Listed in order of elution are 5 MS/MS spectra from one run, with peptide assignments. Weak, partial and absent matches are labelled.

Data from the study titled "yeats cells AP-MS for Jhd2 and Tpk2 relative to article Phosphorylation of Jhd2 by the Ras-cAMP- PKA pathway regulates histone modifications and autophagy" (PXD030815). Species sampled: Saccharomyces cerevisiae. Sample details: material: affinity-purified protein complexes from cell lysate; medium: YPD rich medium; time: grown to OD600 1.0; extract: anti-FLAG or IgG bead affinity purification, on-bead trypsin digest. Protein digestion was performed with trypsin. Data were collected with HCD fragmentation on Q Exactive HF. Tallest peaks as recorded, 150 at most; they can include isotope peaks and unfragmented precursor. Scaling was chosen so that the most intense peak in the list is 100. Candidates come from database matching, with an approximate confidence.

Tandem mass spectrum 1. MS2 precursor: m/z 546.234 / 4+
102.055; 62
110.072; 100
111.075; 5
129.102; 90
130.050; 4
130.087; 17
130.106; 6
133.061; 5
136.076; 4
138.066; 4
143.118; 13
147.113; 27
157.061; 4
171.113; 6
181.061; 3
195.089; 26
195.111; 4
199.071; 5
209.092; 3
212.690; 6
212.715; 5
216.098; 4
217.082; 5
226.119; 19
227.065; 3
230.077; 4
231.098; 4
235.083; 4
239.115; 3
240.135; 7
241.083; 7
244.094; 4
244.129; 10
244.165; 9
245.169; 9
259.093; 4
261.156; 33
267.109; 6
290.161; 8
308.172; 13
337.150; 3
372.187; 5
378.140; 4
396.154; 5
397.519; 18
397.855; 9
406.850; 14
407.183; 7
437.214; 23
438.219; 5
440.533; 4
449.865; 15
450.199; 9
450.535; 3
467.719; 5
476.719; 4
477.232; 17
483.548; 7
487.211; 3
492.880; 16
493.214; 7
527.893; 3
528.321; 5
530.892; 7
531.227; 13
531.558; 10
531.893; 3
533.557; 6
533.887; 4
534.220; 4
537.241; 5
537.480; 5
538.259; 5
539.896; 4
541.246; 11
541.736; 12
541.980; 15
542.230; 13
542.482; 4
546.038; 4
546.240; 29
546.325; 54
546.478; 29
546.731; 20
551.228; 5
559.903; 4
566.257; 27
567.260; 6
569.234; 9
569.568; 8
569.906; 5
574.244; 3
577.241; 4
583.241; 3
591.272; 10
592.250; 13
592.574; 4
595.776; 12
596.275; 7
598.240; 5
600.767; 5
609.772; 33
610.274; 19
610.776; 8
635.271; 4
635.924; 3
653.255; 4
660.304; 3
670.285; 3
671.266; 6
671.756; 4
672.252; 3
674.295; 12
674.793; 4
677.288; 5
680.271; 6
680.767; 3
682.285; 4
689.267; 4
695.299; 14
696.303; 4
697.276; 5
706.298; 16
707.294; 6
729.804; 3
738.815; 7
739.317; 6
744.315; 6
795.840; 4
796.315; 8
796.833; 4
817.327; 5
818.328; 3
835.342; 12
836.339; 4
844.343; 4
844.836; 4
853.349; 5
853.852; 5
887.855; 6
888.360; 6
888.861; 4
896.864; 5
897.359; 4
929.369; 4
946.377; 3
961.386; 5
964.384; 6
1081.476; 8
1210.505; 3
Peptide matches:
#1 HGLEEEKEEHEEN(deam)NSENK (prob. 55%)
#2 HGLEEEKEEHEENN(deam)SENK (prob. 40%)
From protein: ATP-dependent RNA helicase DOB1 (MTR4, P47047)
Position in protein: 43-60
Observed mass: 2180.907 Da
Annotation under the best match:
immonium E 102.06
immonium H 110.07
immonium H iso1 111.08
y(1)-H2O 129.10
y(1)-NH3 130.09
y(1)-H2O iso1 130.11
internal GL-CO 143.12
y(1) 147.11
internal GL 171.11
b(2) 195.09
internal SE-H2O 199.07
internal EN-CO 216.10
internal SE 217.08
internal N(deam)N 230.08
internal EE-CO 231.10
y(4) 2+ 239.12
internal EE-H2O 241.08
internal EN 244.09
y(2)-NH3 244.13
internal EE 259.09
y(2) 261.16
internal EH 267.11
b(3)-H2O 290.16
b(3) 308.17
y(3)-H2O 372.19
internal EEH-H2O 378.14
internal EEH 396.15
b(10) 3+ 406.85
b(10) 3+ iso1 407.18
b(4) 437.21
b(4) iso1 438.22
b(11) 3+ 449.87
b(11) 3+ iso1 450.20
b(11) 3+ iso2 450.54
b(8)-H2O 2+ 467.72
b(8) 2+ 476.72
y(4) 477.23
b(12) 3+ 492.88
b(12) 3+ iso1 493.21
b(13) 3+ 531.23
b(13) 3+ iso1 531.56
b(13) 3+ iso2 531.89
a(5) 538.26
b(9) 2+ 541.25
precursor-H2O 4+ 541.74
precursor-NH3 4+ 541.98
precursor-NH3 4+ iso1 542.23
precursor-NH3 4+ iso2 542.48
y(9) 2+ 551.23
b(5) 566.26
b(5) iso1 567.26
b(14) 3+ 569.23
b(14) 3+ iso1 569.57
b(14) 3+ iso2 569.91
y(5)-NH3 574.24
y(5) 591.27
b(15) 3+ 598.24
b(10)-H2O 2+ 600.77
b(10) 2+ 609.77
b(10) 2+ iso1 610.27
b(10) 2+ iso2 610.78
y(11)-H2O 2+ 671.27
y(11)-NH3 2+ 671.76
y(11)-NH3 2+ iso1 672.25
b(11) 2+ 674.30
b(11) 2+ iso1 674.79
b(6)-H2O 677.29
y(11) 2+ 680.27
y(11) 2+ iso1 680.77
y(17) 3+ 682.29
y(6)-NH3 689.27
b(6) 695.30
b(6) iso1 696.30
y(6) 706.30
b(12)-H2O 2+ 729.80
b(12) 2+ 738.82
b(12) 2+ iso1 739.32
y(12) 2+ 744.32
y(7)-H2O 817.33
y(7)-H2O iso1 818.33
y(7) 835.34
y(7) iso1 836.34
b(14)-H2O 2+ 844.34
b(14) 2+ 853.35
b(14) 2+ iso1 853.85
b(15)-H2O 2+ 887.86
b(15)-H2O 2+ iso1 888.36
b(15)-H2O 2+ iso2 888.86
b(15) 2+ 896.86
b(15) 2+ iso1 897.36
y(15)-NH3 2+ 929.37
y(8)-H2O 946.38
b(16) 2+ 961.39
y(8) 964.38
b(9) 1081.48

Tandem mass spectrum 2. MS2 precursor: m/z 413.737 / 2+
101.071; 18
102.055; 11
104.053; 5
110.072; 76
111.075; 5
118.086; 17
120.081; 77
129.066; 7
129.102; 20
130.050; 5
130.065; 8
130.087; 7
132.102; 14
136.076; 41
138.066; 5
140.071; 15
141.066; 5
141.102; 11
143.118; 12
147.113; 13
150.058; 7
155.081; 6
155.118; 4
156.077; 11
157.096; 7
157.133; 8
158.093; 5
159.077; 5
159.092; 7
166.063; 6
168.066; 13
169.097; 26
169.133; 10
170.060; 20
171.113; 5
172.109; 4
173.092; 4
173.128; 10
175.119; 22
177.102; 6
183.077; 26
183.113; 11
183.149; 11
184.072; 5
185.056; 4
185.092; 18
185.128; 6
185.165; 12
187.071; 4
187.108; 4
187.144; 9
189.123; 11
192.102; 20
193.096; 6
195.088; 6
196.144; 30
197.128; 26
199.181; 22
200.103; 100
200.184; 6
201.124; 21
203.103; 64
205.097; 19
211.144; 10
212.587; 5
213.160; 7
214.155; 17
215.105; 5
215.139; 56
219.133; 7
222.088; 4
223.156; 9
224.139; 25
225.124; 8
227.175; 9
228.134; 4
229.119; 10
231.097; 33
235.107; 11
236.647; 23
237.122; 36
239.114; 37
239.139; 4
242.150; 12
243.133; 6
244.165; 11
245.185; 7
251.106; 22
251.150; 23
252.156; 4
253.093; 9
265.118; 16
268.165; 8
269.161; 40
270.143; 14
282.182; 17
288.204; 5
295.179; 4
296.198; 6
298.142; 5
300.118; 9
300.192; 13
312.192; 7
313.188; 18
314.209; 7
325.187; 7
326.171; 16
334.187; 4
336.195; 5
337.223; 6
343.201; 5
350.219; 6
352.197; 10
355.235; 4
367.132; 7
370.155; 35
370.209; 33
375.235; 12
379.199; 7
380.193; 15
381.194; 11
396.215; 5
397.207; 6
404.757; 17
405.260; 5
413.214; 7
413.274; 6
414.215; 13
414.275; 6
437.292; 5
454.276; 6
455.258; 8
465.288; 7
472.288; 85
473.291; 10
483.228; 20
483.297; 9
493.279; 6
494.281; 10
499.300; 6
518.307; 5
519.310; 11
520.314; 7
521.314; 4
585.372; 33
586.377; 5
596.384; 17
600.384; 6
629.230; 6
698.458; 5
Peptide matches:
#1 TELITHL (prob. 60%)
Observed mass: 825.459 Da
Annotation:
immonium E 102.06
immonium H 110.07
immonium H iso1 111.08
y(1) 132.10
a(2) 203.10
b(2) 231.10
y(4) 2+ 242.15
y(2)-H2O 251.15
y(2)-H2O iso1 252.16
y(2) 269.16
b(3)-H2O 326.17
y(3)-H2O 352.20
y(3) 370.21
y(4)-H2O 465.29
y(4) 483.30
y(5) 596.38

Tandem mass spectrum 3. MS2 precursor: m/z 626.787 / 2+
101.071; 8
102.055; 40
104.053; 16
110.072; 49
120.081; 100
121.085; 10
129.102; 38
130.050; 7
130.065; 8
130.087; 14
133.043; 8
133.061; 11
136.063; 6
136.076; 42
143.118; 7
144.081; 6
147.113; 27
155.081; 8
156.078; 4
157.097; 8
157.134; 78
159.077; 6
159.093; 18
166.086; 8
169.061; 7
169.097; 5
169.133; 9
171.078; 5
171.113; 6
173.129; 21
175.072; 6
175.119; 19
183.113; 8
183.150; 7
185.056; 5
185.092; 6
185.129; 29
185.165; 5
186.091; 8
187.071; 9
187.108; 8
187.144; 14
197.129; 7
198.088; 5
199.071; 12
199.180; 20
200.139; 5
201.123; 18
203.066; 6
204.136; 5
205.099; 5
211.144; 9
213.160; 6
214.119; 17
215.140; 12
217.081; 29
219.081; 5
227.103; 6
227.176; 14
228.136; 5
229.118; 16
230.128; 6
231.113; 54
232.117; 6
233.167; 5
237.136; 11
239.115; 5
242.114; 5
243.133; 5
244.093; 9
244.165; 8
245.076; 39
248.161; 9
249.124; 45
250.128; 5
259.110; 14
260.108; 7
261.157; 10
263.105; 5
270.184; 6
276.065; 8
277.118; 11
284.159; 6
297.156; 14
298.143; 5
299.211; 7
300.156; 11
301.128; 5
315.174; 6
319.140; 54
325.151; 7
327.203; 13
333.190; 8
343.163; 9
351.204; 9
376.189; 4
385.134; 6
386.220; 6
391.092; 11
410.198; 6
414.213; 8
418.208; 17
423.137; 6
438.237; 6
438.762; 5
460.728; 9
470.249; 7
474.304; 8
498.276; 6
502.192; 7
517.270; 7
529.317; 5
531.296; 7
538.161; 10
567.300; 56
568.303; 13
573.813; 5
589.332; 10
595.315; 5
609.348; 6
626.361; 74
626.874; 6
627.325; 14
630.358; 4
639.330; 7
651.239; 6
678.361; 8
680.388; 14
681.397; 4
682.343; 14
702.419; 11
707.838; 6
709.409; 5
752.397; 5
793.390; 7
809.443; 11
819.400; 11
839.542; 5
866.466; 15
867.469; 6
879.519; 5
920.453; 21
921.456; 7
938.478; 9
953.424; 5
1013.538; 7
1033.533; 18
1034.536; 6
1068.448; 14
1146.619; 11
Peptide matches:
#1 ALDC(cam)DFIVHY (prob. 95%)
Formula: C57H81N13O17S
From protein: 2-(3-amino-3-carboxypropyl)histidine synthase subunit 1 (DPH1, P40487)
Position in protein: 142-151
Observed mass: 1251.559 Da
Order not fixed by the main ion series: A1-L2, H9-Y10
Annotation:
immonium H 110.07
immonium F 120.08
immonium F iso1 121.09
immonium C(cam) 133.04
immonium Y 136.08
a(2) 157.13
b(2) 185.13
b(3) 300.16
y(2)-H2O 301.13
y(2) 319.14
internal DFI 376.19
internal DC(cam)D 391.09
y(3) 418.21
internal C(cam)DF 423.14
y(4) 531.30
internal DC(cam)DF 538.16
y(5) 678.36
y(6) 793.39
y(7) 953.42
y(8) 1068.45

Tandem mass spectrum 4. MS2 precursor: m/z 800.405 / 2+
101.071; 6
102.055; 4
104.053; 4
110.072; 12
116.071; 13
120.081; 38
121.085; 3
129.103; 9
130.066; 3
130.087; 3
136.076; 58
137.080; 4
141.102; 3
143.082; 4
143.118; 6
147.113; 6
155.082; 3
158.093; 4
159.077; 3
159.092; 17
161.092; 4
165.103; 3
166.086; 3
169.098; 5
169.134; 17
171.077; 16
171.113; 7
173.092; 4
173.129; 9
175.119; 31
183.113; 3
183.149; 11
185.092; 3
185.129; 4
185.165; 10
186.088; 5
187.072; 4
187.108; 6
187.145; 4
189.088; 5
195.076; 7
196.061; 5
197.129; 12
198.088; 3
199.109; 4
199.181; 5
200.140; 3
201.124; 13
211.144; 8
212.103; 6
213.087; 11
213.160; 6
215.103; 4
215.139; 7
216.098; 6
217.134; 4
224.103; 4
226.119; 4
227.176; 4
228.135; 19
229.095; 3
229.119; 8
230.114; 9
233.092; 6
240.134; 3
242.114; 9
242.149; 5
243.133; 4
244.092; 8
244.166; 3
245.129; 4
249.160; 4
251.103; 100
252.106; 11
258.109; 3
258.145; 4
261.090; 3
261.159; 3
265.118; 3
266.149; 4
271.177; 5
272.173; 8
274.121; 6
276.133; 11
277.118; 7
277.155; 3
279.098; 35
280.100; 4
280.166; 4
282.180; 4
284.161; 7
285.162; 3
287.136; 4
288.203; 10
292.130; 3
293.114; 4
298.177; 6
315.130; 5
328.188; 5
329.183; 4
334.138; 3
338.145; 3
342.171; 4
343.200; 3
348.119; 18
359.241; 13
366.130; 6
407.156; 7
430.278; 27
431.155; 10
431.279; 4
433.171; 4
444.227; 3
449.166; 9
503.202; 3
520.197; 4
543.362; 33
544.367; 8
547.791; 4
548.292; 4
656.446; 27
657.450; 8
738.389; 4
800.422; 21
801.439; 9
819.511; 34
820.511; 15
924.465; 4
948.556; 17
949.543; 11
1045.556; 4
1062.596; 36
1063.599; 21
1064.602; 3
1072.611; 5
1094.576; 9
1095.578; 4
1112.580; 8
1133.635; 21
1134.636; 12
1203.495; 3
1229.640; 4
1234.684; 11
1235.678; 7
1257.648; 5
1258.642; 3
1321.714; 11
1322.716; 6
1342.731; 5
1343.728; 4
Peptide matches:
#1 DYSTANEYIIAAIR (prob. 99%)
Formula: C71H110N18O24
From protein: 26S proteasome regulatory subunit RPN3 (RPN3, P40016)
Position in protein: 285-298
Observed mass: 1598.795 Da
Order not fixed by the main ion series: D1-Y2
Annotation:
immonium E 102.06
immonium Y 136.08
immonium Y iso1 137.08
internal AA 143.08
internal TA-H2O 155.08
y(1)-NH3 158.09
internal ST-CO 161.09
internal ST-H2O 171.08
internal TA 173.09
y(1) 175.12
internal IA 185.13
internal AN 186.09
internal ST 189.09
internal II-CO 199.18
internal NE-CO 216.10
internal II 227.18
internal NE 244.09
internal YI-CO 249.16
a(2) 251.10
a(2) iso1 252.11
b(2)-H2O 261.09
internal EY-CO 265.12
y(2)-NH3 271.18
internal YI 277.16
b(2) 279.10
b(2) iso1 280.10
internal TAN 287.14
y(2) 288.20
internal EY 293.11
internal ANE 315.13
b(3)-H2O 348.12
y(3) 359.24
b(3) 366.13
internal NEY 407.16
y(4) 430.28
y(4) iso1 431.28
b(4)-H2O 449.17
y(5) 543.36
y(5) iso1 544.37
y(6) 656.45
y(6) iso1 657.45
y(7) 819.51
y(7) iso1 820.51
y(8) 948.56
y(9) 1062.60
y(9) iso1 1063.60
y(9) iso2 1064.60
y(10) 1133.64
y(10) iso1 1134.64
y(11) 1234.68
y(11) iso1 1235.68
y(12) 1321.71
y(12) iso1 1322.72

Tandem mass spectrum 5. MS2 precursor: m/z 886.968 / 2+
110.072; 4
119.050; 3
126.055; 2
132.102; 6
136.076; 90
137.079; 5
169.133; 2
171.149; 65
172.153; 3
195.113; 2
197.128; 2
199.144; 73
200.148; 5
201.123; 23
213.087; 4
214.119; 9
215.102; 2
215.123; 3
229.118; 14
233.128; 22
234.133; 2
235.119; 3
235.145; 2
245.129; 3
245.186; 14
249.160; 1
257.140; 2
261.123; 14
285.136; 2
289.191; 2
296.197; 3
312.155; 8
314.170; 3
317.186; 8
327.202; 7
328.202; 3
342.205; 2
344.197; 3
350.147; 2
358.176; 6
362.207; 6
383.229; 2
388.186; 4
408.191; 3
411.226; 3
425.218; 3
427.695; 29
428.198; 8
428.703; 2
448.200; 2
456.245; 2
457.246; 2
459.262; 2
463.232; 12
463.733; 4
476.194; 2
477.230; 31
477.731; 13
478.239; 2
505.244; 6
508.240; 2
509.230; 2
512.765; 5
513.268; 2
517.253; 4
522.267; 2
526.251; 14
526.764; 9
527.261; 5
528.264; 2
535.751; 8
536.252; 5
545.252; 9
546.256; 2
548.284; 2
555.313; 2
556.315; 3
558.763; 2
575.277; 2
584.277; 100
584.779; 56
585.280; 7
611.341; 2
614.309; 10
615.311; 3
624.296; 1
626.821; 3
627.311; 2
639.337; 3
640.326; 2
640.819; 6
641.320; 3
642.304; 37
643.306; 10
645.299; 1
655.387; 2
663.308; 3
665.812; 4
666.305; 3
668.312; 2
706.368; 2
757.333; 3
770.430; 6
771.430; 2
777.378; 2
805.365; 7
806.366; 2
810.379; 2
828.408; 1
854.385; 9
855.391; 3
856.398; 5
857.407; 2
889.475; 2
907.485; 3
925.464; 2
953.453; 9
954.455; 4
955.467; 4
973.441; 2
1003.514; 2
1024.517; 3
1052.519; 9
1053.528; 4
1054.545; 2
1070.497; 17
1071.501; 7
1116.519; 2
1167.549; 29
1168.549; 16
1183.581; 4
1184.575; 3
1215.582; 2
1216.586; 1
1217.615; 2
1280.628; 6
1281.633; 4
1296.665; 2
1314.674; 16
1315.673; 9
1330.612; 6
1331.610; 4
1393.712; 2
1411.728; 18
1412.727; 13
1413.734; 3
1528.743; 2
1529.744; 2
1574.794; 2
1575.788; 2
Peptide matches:
#1 VVYPPYFHPDVVDLL (prob. 99%)
Formula: C88H125N17O22
From protein: cAMP-dependent protein kinase type 2 (TPK2, P06245)
Position in protein: 282-296
Observed mass: 1771.921 Da
Order not fixed by the main ion series: P9-D10, V11-D13
Annotation:
immonium H 110.07
y(1) 132.10
immonium Y 136.08
immonium Y iso1 137.08
a(2) 171.15
a(2) iso1 172.15
b(2) 199.14
b(2) iso1 200.15
y(2) 245.19
internal PDV 312.16
internal DVV 314.17
y(3)-H2O 342.21
b(3)-H2O 344.20
internal HPD 350.15
internal YPP 358.18
b(3) 362.21
internal PYF 408.19
internal PDVV 411.23
internal YFH 448.20
internal VYPP 457.25
b(4) 459.26
internal PPYF 505.24
internal PDVVD 526.25
internal PYFH 545.25
internal PYFH iso1 546.26
b(5) 556.32
internal PDVVDL 639.34
internal PPYFH 642.30
internal PPYFH iso1 643.31
y(12) 2+ 706.37
internal PYFHPD 757.33
y(7) 770.43
y(7) iso1 771.43
y(8)-H2O 889.48
y(8) 907.49
b(8) 1003.51
y(9) 1054.55
b(10) 1215.58
b(10) iso1 1216.59
y(10) 1217.62
y(12)-H2O 1393.71
y(12) 1411.73
y(12) iso1 1412.73
y(12) iso2 1413.73
b(13) 1528.74
b(13) iso1 1529.74
y(13) 1574.79
y(13) iso1 1575.79